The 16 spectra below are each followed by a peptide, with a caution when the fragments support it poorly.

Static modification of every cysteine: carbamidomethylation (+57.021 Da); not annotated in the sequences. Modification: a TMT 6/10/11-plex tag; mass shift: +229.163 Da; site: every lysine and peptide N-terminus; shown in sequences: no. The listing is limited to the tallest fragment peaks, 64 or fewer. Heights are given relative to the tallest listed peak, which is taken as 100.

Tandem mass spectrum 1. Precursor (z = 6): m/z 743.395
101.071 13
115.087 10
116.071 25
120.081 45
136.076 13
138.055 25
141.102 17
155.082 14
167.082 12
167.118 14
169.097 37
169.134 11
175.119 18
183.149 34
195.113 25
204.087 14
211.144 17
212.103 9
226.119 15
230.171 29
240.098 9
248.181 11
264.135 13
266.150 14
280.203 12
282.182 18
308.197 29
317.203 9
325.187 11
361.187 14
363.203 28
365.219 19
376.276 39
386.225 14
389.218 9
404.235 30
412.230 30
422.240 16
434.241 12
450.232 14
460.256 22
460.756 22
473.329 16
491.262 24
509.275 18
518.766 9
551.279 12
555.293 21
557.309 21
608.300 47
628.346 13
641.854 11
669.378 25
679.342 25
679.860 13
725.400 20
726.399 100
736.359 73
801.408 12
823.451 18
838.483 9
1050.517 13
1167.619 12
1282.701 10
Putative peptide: no confident match

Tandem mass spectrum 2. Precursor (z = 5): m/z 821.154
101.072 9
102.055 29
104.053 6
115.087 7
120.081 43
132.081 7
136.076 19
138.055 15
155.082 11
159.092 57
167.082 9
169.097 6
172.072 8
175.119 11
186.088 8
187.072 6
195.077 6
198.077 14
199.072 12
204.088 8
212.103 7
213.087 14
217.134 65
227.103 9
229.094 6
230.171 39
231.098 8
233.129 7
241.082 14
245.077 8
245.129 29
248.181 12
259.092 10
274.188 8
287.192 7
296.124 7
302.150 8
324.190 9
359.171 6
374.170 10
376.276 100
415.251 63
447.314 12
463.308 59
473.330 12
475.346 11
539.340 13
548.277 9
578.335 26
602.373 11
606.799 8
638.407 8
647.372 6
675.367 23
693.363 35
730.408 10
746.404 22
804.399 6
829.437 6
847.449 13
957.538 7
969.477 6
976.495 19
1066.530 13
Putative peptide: no confident match

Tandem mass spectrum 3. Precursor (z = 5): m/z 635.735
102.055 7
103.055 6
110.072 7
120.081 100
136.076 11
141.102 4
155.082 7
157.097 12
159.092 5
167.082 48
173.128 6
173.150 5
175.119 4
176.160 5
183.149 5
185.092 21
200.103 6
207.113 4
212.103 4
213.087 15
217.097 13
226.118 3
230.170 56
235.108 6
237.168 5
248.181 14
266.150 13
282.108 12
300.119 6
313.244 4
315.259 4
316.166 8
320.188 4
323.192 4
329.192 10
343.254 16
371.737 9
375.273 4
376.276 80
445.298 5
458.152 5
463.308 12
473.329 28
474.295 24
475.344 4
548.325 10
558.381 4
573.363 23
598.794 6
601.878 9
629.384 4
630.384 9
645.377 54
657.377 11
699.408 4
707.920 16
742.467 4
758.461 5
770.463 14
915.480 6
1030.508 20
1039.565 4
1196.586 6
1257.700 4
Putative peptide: unidentified

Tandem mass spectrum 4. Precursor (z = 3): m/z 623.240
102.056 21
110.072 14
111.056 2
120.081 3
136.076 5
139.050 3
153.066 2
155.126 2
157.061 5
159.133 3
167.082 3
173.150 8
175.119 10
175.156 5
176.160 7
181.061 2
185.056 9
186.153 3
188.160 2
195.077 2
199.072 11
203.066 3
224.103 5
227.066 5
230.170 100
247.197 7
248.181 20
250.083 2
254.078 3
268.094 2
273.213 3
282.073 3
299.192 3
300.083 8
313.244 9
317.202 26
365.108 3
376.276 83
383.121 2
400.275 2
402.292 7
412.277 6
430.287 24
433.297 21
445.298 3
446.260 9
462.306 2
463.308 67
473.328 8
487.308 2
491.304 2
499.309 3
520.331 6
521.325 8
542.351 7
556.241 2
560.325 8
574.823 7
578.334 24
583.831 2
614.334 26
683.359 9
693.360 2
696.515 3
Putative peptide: SLS[Phospho]DS[Phospho]ES[Phospho]DDSK
Confidence: 0.99
Other contenders: nothing close
Matched intensity: 62%
Assignments:
mz,ion
230.170,whole tag
376.276,y(1)
463.308,y(2)
317.202,b(1)
614.334,b(4)-H3PO4
578.334,y(3)
430.287,b(2)
102.056,immonium E
185.056,DS-H2O internal
560.325,y(3)-H2O
402.292,a(2)
412.277,b(2)-H2O
499.309,b(3)-H3PO4
203.066,DS internal
445.298,y(2)-H2O
693.360,y(4)

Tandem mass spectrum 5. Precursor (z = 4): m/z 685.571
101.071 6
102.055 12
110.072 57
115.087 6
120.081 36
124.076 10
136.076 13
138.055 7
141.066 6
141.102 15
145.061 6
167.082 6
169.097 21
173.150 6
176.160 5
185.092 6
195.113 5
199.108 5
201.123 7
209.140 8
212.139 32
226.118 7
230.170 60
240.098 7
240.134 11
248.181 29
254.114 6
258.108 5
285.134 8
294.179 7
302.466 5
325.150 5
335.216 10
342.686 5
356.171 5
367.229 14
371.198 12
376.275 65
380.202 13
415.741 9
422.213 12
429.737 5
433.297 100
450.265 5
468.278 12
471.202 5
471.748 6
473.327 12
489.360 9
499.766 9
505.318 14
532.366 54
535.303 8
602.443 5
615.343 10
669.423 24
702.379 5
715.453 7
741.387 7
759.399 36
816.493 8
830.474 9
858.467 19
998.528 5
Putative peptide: no confident match

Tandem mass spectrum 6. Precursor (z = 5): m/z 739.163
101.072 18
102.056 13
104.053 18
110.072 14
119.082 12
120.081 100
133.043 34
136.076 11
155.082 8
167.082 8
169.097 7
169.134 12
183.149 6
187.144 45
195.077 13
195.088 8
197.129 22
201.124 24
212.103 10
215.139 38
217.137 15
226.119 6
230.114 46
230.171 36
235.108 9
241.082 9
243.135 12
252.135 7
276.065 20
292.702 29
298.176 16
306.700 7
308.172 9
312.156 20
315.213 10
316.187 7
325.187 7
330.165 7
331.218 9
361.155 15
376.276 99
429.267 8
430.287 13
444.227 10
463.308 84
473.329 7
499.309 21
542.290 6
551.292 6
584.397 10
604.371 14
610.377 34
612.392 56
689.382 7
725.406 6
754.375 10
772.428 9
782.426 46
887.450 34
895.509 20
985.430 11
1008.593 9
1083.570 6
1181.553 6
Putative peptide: no reliable match

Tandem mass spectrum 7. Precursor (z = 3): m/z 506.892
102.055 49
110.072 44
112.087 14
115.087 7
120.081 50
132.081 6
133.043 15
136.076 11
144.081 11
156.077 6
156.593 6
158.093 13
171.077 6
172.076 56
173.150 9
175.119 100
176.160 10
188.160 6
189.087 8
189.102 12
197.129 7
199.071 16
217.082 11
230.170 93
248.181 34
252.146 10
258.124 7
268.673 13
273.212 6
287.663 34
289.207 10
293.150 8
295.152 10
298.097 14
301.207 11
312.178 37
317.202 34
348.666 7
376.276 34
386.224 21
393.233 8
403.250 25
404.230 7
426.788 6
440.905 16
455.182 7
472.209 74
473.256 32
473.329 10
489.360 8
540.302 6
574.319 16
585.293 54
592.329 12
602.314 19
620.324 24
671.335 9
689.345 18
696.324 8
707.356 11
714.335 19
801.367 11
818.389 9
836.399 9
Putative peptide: SSS[Phospho]FSELCHR
Confidence: 0.80
Other contenders: SS[Phospho]SFSELCHR (confidence 0.15)
These differ only in where the modification sits.
Assignments for the leading candidate:
mz,ion
175.119,y(1)
230.170,whole tag
472.209,y(3)
585.293,y(4)
120.081,immonium F
102.055,immonium E
110.072,immonium H
312.178,y(2)
317.202,b(1)
473.256,b(3)-H3PO4
620.324,b(4)-H3PO4
386.224,b(2)-H2O
714.335,y(5)
199.071,SE-H2O internal
133.043,immonium C(cam)
298.097,CH internal
112.087,immonium R-NH3
158.093,y(1)-NH3
801.367,y(6)
217.082,SE internal
707.356,b(5)-H3PO4
295.152,y(2)-NH3
289.207,a(1)
836.399,b(6)-H3PO4
189.087,SE-CO internal
696.324,y(5)-H2O
293.150,y(4)²⁺
455.182,y(3)-NH3
348.666,y(5)-H2O²⁺
404.230,b(2)
156.593,y(2)²⁺

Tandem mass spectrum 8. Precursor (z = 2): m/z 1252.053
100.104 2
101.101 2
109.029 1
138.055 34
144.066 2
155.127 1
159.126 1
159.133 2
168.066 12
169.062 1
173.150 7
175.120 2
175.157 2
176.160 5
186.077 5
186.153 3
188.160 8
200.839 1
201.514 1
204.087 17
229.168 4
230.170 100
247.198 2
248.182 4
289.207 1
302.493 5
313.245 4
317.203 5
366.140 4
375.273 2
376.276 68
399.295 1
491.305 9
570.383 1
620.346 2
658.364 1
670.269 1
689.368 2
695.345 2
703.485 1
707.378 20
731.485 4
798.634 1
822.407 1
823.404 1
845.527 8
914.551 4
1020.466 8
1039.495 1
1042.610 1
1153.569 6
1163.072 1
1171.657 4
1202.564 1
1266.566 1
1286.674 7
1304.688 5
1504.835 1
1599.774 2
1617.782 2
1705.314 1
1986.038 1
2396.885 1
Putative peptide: unidentified

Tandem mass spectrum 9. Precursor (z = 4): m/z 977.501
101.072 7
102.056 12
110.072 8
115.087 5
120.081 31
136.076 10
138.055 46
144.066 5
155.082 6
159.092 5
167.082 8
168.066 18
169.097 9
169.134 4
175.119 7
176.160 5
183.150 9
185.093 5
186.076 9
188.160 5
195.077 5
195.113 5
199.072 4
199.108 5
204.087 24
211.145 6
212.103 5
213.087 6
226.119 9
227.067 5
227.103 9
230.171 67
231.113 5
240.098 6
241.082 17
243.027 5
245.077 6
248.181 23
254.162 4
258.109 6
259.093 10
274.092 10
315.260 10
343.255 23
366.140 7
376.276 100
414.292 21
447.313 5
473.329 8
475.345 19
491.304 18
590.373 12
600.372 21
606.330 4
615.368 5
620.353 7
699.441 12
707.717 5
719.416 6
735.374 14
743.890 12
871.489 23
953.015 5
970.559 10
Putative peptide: not identified

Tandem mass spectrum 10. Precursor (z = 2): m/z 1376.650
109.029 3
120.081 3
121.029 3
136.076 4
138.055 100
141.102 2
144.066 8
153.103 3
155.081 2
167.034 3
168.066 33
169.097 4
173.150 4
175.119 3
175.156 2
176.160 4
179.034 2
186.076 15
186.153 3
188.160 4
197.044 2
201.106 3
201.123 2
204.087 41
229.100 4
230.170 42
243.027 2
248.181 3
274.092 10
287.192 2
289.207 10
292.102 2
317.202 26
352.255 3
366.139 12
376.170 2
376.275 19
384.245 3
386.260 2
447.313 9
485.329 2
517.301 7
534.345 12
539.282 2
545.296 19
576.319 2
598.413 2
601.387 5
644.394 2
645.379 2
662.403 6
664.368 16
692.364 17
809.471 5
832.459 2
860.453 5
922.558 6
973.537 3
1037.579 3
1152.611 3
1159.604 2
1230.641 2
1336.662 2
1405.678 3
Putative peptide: none found

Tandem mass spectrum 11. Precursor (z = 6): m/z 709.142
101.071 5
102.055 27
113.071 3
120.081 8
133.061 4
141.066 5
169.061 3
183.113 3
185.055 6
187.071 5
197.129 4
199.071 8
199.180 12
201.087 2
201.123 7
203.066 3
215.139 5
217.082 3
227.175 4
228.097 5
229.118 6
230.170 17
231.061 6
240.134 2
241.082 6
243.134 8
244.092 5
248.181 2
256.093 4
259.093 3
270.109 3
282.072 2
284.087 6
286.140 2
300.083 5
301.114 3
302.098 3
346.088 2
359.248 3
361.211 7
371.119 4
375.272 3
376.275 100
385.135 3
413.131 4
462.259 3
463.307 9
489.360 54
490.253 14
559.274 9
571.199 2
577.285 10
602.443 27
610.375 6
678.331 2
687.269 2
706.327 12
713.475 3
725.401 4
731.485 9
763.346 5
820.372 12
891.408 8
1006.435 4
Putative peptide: unidentified

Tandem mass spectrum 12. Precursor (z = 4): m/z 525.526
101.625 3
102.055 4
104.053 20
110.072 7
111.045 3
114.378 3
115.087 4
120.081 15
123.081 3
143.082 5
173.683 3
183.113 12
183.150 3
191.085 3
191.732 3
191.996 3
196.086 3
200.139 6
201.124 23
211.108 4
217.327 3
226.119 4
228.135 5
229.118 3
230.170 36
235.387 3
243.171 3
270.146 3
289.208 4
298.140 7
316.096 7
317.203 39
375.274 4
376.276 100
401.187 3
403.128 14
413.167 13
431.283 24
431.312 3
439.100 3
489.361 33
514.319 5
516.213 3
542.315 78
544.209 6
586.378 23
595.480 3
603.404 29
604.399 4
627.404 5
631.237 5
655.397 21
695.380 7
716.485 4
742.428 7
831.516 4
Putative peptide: SPQISMS[Phospho]DIDLNLK
Confidence: 0.90
Other contenders: SPQIS[Phospho]MSDIDLNLK (confidence 0.10)
These differ only in where the modification sits.
Matched intensity: 72%
Assignments for the leading candidate:
mz,ion
376.276,y(1)
542.315,b(3)
317.203,b(1)
230.170,whole tag
489.361,y(2)
603.404,y(3)
201.124,IS internal
586.378,y(3)-NH3
655.397,b(4)
104.053,immonium M
183.113,IS-H2O internal
742.428,b(5)
200.139,LN-CO internal
514.319,a(3)
627.404,a(4)
228.135,LN internal
831.516,y(5)
289.208,a(1)
604.399,y(3) isotope
226.119,PQ internal
716.485,y(4)
229.118,DI internal

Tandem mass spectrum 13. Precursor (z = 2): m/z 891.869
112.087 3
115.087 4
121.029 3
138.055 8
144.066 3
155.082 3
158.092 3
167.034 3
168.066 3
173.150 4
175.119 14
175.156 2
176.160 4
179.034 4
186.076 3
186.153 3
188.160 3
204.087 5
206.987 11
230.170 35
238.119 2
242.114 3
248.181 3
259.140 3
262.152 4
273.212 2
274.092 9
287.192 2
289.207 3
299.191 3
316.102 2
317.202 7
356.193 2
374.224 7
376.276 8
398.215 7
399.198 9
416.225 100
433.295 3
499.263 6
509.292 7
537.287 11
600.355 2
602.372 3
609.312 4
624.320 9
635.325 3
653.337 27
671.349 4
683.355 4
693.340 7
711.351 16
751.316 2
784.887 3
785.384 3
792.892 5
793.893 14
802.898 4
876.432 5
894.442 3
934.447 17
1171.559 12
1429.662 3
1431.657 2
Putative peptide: SGYSSPGS[Phospho]PGT[Phospho]PGSR
Confidence: 0.90
Other contenders: SGYSS[Phospho]PGSPGT[Phospho]PGSR (confidence 0.05)
These differ only in where the modification sits.
Matched intensity: 64%
Assignments for the leading candidate:
mz,ion
416.225,y(4)
230.170,whole tag
653.337,y(7)-H3PO4
934.447,b(8)-H3PO4
711.351,b(5)
175.119,y(1)
537.287,b(3)
399.198,y(4)-NH3
624.320,b(4)
509.292,a(3)
398.215,y(4)-H2O
693.340,b(5)-H2O
374.224,b(2)
317.202,b(1)
499.263,y(5)-H3PO4
683.355,a(5)
262.152,y(2)
155.082,PG internal
112.087,immonium R-NH3
158.092,y(1)-NH3
242.114,SPG internal
289.207,a(1)
751.316,y(7)

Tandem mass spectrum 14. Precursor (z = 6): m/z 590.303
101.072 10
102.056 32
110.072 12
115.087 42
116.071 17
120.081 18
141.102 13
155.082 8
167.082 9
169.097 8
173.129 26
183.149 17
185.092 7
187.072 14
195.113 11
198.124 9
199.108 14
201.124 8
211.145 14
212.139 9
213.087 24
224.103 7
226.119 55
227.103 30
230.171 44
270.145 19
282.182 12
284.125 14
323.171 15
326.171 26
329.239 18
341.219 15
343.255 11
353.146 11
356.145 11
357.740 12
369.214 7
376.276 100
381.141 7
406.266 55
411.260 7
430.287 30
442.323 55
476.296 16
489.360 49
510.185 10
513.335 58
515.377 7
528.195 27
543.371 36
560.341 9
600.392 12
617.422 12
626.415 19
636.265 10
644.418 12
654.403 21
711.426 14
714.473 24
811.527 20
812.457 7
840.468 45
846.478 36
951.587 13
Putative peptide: unassigned

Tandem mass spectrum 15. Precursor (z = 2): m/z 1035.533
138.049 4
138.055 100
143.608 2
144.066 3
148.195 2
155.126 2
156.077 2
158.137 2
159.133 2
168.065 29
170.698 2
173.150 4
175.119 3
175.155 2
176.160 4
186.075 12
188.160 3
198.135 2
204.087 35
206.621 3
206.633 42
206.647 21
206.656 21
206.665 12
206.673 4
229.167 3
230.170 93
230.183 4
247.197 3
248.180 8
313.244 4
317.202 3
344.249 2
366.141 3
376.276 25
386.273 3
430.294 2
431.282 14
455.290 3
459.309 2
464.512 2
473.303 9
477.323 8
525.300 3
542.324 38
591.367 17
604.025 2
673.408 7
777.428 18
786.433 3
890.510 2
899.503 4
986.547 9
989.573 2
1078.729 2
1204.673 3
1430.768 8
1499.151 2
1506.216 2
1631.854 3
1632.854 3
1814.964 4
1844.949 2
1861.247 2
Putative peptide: SRS[Phospho]PESQVIGENTK
Confidence: 0.98
Other contenders: nothing close
Matched intensity: 37%
Assignments:
mz,ion
230.170,whole tag
542.324,b(3)-H3PO4
376.276,y(1)
777.428,y(5)
591.367,y(3)
473.303,b(2)
986.547,precursor-H3PO4²⁺
1430.768,y(11)
477.323,y(2)
455.290,b(2)-H2O
1204.673,y(9)
317.202,b(1)
890.510,y(6)
989.573,y(7)
459.309,y(2)-H2O

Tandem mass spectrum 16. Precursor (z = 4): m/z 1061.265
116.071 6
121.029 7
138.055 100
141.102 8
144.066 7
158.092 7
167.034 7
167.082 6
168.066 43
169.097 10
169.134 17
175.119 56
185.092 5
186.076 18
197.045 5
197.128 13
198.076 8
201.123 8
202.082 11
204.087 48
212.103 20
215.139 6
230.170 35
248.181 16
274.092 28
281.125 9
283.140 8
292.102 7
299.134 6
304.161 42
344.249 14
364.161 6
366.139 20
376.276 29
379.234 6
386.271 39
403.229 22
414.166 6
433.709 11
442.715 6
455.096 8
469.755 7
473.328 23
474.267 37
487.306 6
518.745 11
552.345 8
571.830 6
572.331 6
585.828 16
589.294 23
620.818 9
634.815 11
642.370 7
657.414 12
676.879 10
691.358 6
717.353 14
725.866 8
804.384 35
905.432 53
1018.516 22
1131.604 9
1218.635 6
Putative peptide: unassigned

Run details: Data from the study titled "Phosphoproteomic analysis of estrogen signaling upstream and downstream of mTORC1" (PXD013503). Sample from Homo sapiens. The mass spectrometer was Q Exactive.